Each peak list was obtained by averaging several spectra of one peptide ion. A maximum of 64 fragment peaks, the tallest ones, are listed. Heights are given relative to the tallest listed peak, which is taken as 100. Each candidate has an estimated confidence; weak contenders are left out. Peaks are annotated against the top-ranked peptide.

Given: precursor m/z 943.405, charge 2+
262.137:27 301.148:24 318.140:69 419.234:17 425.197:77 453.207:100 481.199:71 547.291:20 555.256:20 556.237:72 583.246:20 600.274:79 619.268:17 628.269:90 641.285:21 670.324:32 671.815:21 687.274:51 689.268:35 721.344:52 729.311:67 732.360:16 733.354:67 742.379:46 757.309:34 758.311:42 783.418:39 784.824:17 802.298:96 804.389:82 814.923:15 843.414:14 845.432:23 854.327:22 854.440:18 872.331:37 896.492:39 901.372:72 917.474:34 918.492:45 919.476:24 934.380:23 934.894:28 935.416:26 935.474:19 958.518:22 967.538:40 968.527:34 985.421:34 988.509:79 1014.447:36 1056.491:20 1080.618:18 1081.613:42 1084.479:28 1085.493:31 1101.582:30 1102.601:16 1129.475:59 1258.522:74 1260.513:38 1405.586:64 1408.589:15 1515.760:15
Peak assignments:
y2+: 262.137
b3+: 318.140
y3+: 425.197
a4+: 453.207
b4+: 481.199
y4+: 556.237
a5+: 600.274
b5+: 628.269
y5+: 687.274
a6+: 729.311
b6+: 757.309
y12++: 784.824
y6+: 802.298
b7-H2O+: 854.327
b7+: 872.331
y7+: 901.372
p-H2O++: 934.380
p-H2O++ iso1: 934.894
b8+: 985.421
y8+: 1014.447
a9+: 1056.491
b9+: 1084.479
b9+ iso1: 1085.493
y9+: 1129.475
y10+: 1258.522
y11+: 1405.586
Rank 1: GPYYFEDLVDMMYDK - 99%
Mods: none | Formula: C87H120N16O27S2 | Monoisotopic mass: 1884.7950 Da | Explained intensity: 54% | Cleavages seen: 11 of 14 | Order not fixed by the main ion series: G1-Y3, D14-K15

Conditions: Biological source: Zea mays. Precursors were fragmented using CID.